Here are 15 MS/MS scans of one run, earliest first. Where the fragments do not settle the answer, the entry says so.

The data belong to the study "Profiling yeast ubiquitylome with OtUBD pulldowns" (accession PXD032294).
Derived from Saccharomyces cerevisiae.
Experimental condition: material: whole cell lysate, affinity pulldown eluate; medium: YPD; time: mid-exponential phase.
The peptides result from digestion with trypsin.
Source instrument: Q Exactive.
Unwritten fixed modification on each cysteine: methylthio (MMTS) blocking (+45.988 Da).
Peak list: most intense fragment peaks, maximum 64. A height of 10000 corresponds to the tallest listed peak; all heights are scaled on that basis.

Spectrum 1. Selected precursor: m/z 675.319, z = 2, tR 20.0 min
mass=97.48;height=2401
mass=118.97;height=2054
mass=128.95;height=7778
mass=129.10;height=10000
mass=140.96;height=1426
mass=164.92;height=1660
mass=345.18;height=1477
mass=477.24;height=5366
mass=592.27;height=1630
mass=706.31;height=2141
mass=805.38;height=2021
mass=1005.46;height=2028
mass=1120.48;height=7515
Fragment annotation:
mz,ion
477.24,y5+
592.27,y6+ +N[Deamidated]
706.31,y7+ +N
805.38,y8+ +V
1005.46,y10+ +AE
1120.48,y11+ +D
345.18,b3+ +TKD
Putative peptide: TKDAEVNN[Deamidated]GSSAR 0.98
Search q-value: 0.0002; Species: Saccharomyces cerevisiae

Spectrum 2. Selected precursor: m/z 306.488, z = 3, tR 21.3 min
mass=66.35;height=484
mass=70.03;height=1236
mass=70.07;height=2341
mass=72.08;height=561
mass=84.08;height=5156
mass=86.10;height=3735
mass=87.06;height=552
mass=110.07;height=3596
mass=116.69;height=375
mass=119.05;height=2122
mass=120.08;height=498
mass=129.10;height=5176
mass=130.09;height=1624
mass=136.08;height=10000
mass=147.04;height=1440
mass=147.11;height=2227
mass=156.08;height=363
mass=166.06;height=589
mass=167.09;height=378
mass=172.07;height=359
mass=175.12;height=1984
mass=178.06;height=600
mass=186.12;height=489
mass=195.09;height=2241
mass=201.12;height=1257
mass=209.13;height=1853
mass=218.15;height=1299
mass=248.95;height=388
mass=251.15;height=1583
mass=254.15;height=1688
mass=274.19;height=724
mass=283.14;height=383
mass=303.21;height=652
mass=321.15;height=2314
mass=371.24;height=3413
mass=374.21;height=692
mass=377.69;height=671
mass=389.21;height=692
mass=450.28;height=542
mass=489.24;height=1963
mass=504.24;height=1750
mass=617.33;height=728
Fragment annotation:
mz,ion
147.11,y1+ +K
218.15,y2+ +A
389.21,y4+ +GN
504.24,y5+ +N[Deamidated]
321.15,y6++ +H
377.69,y7++ +L
129.10,y1-H2O+
130.09,y1-NH3+
201.12,y2-NH3+
172.07,internal GN
251.15,internal LH
84.08,imm(K-NH3)
86.10,imm(L/I)
87.06,imm(N)
110.07,imm(H)
136.08,imm(Y)
Putative peptide: YLHN[Deamidated]GNAK 0.98
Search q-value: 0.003; Species: Saccharomyces cerevisiae

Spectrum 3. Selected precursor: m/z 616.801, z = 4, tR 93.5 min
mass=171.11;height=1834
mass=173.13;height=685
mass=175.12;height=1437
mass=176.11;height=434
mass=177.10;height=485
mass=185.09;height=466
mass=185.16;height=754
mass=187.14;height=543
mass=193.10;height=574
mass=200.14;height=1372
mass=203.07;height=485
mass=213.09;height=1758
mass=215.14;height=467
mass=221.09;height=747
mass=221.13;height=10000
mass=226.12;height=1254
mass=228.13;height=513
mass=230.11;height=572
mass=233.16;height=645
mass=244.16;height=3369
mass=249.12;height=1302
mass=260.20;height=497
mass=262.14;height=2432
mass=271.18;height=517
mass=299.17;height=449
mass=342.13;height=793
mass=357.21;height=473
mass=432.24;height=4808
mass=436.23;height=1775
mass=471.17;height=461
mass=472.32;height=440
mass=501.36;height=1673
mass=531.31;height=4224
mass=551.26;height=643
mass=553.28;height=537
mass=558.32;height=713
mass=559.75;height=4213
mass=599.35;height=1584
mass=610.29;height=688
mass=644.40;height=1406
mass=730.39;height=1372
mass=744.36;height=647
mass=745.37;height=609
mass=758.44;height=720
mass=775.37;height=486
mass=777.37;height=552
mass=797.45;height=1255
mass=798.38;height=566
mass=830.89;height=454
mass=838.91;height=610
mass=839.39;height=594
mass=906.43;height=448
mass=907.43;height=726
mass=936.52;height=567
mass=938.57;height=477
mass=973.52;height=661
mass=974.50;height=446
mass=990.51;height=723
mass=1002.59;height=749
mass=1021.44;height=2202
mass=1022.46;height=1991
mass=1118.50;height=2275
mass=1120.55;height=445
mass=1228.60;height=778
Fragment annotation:
mz,ion
262.14,y2+ +DK
432.24,y4+ +GL
531.31,y5+ +V
644.40,y6+ +I
758.44,y7+ +N
1228.60,y11+
249.12,b2+ +TF
1120.55,b10+
357.21,y3-H2O+
221.13,a2+
342.13,internal PDE
471.17,internal PDEE
Putative peptide: TFSDDANKIKDPDEENIVGLDK selected as M+1 0.70; TFSDDAN[Deamidated]KIKDPDEENIVGLDK 0.20
Species: Saccharomyces cerevisiae

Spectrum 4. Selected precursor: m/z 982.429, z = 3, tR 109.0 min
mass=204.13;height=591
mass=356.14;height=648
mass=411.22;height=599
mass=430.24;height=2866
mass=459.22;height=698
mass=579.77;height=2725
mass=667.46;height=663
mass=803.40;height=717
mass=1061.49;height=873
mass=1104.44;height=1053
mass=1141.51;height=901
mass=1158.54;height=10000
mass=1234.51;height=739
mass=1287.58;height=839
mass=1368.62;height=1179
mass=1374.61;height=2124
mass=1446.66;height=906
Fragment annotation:
mz,ion
430.24,y3+ +PWK
803.40,y7+
1061.49,y9+ +EE
1158.54,y10+ +P
579.77,y10++
1287.58,y11+ +E
1374.61,y12+ +S
459.22,b4+
1104.44,b10+
1141.51,y10-NH3+
356.14,internal EPE
Putative peptide: TKNDDTNEEGFFTASEPEEASSQPWK selected as M+1 0.90
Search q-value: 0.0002; Species: Saccharomyces cerevisiae

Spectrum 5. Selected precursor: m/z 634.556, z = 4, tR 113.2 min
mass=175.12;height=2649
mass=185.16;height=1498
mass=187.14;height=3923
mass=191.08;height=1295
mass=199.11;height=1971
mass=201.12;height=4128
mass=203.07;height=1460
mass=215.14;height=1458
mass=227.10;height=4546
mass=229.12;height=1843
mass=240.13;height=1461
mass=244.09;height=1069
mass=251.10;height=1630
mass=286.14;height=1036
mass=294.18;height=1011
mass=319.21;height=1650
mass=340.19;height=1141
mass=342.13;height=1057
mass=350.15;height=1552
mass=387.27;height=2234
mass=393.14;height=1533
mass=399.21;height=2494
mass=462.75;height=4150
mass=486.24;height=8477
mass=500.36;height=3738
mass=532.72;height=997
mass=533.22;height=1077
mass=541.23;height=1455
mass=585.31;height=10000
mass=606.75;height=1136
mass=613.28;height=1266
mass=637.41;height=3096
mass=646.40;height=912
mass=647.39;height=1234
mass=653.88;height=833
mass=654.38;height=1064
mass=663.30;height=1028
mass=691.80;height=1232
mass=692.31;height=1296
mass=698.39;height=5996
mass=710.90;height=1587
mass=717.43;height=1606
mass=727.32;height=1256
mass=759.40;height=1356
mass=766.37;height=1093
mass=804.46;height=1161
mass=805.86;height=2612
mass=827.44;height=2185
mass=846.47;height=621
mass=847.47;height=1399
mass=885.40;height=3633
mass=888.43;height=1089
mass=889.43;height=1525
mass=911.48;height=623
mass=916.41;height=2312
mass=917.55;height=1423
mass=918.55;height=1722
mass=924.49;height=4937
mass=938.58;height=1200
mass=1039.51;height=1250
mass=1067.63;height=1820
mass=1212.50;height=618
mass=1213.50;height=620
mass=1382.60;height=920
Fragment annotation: none made
Putative peptide: no confident match

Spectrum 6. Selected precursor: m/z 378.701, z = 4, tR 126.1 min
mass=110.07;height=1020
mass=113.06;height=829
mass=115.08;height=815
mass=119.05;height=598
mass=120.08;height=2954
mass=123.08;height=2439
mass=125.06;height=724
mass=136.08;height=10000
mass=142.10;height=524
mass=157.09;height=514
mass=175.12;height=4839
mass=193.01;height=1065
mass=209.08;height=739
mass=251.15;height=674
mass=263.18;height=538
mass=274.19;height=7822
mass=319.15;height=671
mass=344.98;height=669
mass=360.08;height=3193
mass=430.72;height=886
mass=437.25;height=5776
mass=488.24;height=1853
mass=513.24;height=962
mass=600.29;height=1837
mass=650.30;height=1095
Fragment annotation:
mz,ion
175.12,y1+ +R
274.19,y2+ +V
437.25,y3+ +Y
600.29,b5+
430.72,b7++ +LF
488.24,b8++ +D
251.15,internal IH
513.24,internal HLFD
110.07,imm(H)
120.08,imm(F)
136.08,imm(Y)
Putative peptide: DPIHHLFDVYVR selected as M+1 0.99
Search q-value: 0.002; Species: Saccharomyces cerevisiae

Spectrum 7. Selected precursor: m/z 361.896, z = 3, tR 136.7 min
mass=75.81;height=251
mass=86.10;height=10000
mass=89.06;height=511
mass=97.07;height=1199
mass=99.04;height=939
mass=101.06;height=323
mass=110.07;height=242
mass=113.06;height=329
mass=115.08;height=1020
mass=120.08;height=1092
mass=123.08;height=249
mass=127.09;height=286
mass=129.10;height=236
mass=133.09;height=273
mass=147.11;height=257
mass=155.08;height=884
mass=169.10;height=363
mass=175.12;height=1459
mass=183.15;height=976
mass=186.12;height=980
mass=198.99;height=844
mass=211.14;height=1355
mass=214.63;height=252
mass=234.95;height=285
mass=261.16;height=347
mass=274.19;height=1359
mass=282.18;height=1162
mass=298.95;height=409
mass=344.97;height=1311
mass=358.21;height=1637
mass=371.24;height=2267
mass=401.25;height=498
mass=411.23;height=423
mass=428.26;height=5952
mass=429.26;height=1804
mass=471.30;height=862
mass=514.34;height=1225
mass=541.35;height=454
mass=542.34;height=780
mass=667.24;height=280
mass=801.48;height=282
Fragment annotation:
mz,ion
175.12,y1+ +R
274.19,y2+ +V
371.24,y3+ +P
186.12,y3++
428.26,y4+ +G
214.63,y4++
541.35,y5+ +L
401.25,y7++ +FL
169.10,b2+ +AP
282.18,b3+ +I
429.26,b4+ +F
542.34,b5+ +L
411.23,b4-H2O+
514.34,a5+
127.09,internal GP-CO
155.08,internal GP
183.15,internal PI-CO
211.14,internal PI
261.16,internal IF
358.21,internal PIF
471.30,internal PIFL
86.10,imm(L/I)
120.08,imm(F)
Putative peptide: APIFLLGPVR selected as M+1 0.99
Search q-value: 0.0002; Species: Saccharomyces cerevisiae

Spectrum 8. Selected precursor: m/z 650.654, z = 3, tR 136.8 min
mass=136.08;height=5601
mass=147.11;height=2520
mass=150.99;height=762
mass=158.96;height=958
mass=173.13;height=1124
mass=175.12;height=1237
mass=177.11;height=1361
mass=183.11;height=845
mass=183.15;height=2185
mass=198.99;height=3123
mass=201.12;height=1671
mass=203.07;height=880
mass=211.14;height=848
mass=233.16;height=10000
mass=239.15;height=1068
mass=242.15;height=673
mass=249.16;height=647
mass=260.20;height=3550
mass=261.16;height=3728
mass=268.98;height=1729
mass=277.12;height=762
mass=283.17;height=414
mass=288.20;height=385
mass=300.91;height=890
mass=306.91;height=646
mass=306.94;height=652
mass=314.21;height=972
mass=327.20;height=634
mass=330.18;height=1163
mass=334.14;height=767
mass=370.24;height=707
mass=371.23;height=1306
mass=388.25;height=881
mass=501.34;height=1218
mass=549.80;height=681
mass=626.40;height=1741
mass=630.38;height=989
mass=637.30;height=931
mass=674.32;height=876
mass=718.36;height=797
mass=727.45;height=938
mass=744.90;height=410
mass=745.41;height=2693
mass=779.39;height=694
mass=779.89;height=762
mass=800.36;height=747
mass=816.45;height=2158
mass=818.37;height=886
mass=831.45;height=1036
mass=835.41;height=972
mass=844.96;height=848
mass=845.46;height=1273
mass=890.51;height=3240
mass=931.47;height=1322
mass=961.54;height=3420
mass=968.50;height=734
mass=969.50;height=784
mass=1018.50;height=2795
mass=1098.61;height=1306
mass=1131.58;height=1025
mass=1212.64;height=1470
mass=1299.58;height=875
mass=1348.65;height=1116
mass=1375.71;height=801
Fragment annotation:
mz,ion
147.11,y1+ +K
260.20,y2+ +I
388.25,y3+ +Q
501.34,y4+ +I
630.38,y5+ +E
745.41,y6+ +D
816.45,y7+ +A
1131.58,y10+ +LSD
818.37,b7+
370.24,y3-H2O+
371.23,y3-NH3+
637.30,b6-H2O+
800.36,b7-H2O+
136.08,imm(Y)
Putative peptide: FGVTSYYLSDADEIQIK selected as M+1 0.99
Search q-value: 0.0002; Species: Saccharomyces cerevisiae

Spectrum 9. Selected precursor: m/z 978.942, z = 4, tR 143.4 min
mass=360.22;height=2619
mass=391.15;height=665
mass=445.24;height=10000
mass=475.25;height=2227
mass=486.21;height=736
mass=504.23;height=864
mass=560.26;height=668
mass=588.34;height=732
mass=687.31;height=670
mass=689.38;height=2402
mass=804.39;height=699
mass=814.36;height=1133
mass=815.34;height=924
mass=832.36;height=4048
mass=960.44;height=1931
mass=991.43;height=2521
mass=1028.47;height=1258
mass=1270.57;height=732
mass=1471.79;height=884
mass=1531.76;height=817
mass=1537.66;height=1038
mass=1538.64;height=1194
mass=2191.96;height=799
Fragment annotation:
mz,ion
445.24,y4+
560.26,y5+ +D
1270.57,y11+
991.43,y17++
687.31,b5+
1028.47,b8+ +NNI
486.21,internal EDQI
Putative peptide: WDEKQNNIGEQSMQELPEDQIEHEMEAIDPSNK selected as M+1 0.60

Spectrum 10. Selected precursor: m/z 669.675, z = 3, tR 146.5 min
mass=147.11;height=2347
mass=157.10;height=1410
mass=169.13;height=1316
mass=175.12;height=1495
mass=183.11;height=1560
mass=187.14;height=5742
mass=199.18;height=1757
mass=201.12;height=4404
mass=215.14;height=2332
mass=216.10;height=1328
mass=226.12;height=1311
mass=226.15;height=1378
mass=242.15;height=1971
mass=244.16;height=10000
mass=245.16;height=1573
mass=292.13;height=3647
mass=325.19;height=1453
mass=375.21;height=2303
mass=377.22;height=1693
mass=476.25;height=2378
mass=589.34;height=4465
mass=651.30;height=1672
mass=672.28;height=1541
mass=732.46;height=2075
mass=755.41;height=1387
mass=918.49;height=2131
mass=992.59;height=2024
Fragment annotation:
mz,ion
147.11,y1+ +K
244.16,y2+ +P
375.21,y3+ +M
476.25,y4+ +T
589.34,y5+ +L
918.49,y8+ +DTL
242.15,b3+ +AGI
226.15,y2-H2O+
Putative peptide: AGIYQPN[Deamidated]GSSIDTLLTMPK 0.85
Species: Saccharomyces cerevisiae

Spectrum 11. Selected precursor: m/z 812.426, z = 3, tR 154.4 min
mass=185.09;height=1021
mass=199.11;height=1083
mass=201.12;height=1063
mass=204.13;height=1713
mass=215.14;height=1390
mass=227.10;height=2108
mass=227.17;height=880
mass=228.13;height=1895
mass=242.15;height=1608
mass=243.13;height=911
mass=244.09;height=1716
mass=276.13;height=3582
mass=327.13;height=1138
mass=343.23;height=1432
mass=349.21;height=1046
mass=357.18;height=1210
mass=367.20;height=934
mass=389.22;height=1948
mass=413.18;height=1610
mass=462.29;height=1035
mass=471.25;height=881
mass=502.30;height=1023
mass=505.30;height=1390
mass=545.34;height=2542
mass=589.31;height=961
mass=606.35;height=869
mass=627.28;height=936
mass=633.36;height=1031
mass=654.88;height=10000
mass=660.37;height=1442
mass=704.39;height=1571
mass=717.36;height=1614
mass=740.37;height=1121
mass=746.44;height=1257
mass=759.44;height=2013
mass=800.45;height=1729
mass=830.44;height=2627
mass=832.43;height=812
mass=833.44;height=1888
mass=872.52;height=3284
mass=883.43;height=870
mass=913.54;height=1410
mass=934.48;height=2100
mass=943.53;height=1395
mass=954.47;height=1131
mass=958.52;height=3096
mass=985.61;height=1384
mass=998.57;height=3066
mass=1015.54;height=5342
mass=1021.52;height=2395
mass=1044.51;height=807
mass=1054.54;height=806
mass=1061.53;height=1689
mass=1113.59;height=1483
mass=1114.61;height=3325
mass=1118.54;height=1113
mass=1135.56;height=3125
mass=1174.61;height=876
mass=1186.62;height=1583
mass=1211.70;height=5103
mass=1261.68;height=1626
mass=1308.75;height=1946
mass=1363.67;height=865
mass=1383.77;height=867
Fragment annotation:
mz,ion
349.21,y3+ +TTK
462.29,y4+ +L
704.39,y6+ +NQ
833.44,y7+ +E
934.48,y8+ +T
1021.52,y9+ +S
1135.56,y10+ +N
1363.67,y12+ +DI
589.31,b5+
717.36,b6+ +Q
830.44,b7+ +L
943.53,b8+ +I
1186.62,b10+ +QD
1118.54,y10-NH3+
357.18,internal IQD
Putative peptide: TKDMLQLIQDINSTENQLTTK selected as M+1 0.99
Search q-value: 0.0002; Species: Saccharomyces cerevisiae
Probably co-isolated: FQILSQDTQIFVGPDIQSTIGK, 3+, precursor 812.43. Ions: y2+ 204.13, b2+ 276.13, b3+ 389.22, b4+ 502.30, y5+ 505.30, y6+ 633.36, y7+ 746.44, y9+ 958.52, y10+ 1015.54, b9+ 1061.53, y11+ 1114.61, b10+ 1174.61, y12+ 1261.68

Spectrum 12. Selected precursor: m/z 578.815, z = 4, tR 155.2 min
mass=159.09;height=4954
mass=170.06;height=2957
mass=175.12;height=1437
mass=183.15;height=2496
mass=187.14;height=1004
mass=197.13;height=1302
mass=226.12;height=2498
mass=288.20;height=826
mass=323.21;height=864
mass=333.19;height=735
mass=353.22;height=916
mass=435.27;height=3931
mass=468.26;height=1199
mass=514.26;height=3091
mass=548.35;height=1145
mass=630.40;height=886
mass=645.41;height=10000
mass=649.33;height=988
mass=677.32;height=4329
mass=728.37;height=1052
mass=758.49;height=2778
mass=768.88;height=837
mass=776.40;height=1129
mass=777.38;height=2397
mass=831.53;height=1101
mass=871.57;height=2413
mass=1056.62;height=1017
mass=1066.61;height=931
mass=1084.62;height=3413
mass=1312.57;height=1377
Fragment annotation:
mz,ion
175.12,y1+ +R
288.20,y2+ +I
435.27,y3+ +F
548.35,y4+ +I
645.41,y5+ +P
323.21,y5++
758.49,y6+ +L
871.57,y7+ +L
514.26,b4+
677.32,b5+ +Y
776.40,b6+ +V
1312.57,b10+
777.38,b12++ +KL
649.33,a5+
Putative peptide: LRDEYVEEYDKLLPIFIR selected as M+1 0.99
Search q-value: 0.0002; Species: Saccharomyces cerevisiae

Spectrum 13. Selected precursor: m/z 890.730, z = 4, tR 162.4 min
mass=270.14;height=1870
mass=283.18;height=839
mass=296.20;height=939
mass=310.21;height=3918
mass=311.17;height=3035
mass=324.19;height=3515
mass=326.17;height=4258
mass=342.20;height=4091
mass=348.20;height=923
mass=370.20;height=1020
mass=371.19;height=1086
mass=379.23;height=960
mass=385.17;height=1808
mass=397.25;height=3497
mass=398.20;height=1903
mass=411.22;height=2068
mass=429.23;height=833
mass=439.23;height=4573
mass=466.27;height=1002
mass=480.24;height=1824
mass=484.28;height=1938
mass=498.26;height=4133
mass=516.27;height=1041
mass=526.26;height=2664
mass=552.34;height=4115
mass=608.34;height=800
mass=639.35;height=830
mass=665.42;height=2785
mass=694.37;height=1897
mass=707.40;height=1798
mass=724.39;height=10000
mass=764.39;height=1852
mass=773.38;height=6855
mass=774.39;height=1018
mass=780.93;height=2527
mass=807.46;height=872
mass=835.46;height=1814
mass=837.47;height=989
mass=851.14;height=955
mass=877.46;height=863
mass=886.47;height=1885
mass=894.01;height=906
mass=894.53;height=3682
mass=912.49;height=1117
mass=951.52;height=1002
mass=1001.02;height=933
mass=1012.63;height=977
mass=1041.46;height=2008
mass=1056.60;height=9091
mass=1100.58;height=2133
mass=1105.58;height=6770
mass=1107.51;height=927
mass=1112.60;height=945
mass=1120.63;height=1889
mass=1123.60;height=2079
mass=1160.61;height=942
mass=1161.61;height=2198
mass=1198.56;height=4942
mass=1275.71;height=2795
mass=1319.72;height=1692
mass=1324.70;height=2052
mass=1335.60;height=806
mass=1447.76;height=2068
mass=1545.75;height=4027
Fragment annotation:
mz,ion
1198.56,y10+
1545.75,y13+ +PHL
773.38,y13++
886.47,y15++ +LI
1105.58,y19++
1324.70,y23++
342.20,b3+ +EVL
429.23,b4+ +S
516.27,b5+ +S
912.49,b9+
1123.60,b11+ +PN
1447.76,b14+ +VQP
1100.58,y10-H3PO4+
724.39,y13-H3PO4++
764.39,y13-H2O++
780.93,y14-H3PO4++
837.47,y15-H3PO4++
877.46,y15-H2O++
894.01,y16-H3PO4++
951.52,y17-H3PO4++
1056.60,y19-H3PO4++
1120.63,y20-H3PO4++
1160.61,y20-H2O++
1275.71,y23-H3PO4++
324.19,b3-H2O+
411.22,b4-H2O+
498.26,b5-H2O+
694.37,b7-H2O+
807.46,b8-H2O+
310.21,internal PVL
311.17,internal PNV
326.17,internal PLD
348.20,internal IPH
371.19,internal SSPV
398.20,internal SPNV
439.23,internal PNVQ
552.34,internal PLDIL
608.34,internal PVLSPN
665.42,internal PLDILI
Putative peptide: EVLSSPVLSPNVQPLDILIPHLPS[Phospho]TSLTRNSR 0.25; EVLSSPVLSPNVQPLDILIPHLPSTSLTRNS[Phospho]R 0.20; EVLSSPVLSPNVQPLDILIPHLPSTS[Phospho]LTRNSR 0.20; EVLSSPVLSPNVQPLDILIPHLPSTSLT[Phospho]RNSR 0.10

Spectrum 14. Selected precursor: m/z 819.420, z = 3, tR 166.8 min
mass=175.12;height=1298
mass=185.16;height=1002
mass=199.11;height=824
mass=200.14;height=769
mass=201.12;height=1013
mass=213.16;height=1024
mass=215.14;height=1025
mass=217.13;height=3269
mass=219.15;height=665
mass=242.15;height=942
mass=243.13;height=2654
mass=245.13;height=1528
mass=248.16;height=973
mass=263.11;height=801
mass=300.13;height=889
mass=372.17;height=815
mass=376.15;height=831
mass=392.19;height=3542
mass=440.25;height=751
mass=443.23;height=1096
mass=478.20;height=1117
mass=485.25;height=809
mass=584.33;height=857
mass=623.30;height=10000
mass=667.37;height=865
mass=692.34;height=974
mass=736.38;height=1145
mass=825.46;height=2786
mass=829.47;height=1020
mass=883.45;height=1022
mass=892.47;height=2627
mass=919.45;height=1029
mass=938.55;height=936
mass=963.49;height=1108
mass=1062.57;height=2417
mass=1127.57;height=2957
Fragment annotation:
mz,ion
248.16,y2+ +TK
623.30,y5+ +PYD
736.38,y6+ +I
883.45,y7+ +F
1127.57,y9+ +PF
213.16,b2+ +LV
584.33,b5+ +LEE
825.46,b7+ +LQ
938.55,b8+ +L
185.16,a2+
372.17,internal LEE
376.15,internal PYD
392.19,internal PFF
Putative peptide: LVLEELQLEEMPFFIPYDTK selected as M+2 0.90
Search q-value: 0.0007; Species: Saccharomyces cerevisiae

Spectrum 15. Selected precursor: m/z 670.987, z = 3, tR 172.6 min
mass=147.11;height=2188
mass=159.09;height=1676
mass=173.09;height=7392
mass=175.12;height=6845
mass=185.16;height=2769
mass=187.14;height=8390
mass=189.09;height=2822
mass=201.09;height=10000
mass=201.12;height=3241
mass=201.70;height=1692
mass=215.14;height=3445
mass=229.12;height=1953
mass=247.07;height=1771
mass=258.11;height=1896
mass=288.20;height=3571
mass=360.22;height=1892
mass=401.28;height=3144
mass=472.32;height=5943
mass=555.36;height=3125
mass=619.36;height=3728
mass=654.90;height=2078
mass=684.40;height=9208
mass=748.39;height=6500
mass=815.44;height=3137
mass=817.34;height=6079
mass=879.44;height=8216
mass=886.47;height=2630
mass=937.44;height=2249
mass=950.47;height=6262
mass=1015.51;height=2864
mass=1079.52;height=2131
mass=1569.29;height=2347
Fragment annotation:
mz,ion
175.12,y1+ +R
288.20,y2+ +L
401.28,y3+ +L
472.32,y4+ +A
619.36,y5+ +M[Oxidation]
748.39,y6+ +E
879.44,y7+ +M
950.47,y8+ +A
1079.52,y9+ +E
201.09,b2+ +AE
817.34,b8+
555.36,y5-CH4SO+
684.40,y6-CH4SO+
815.44,y7-CH4SO+
173.09,a2+
201.12,internal DI-CO
229.12,internal DI
247.07,internal MD
258.11,internal DAA
Putative peptide: AEMDIDAALEAMEM[Oxidation]ALLR selected as M+2 0.99
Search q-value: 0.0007; Species: Saccharomyces cerevisiae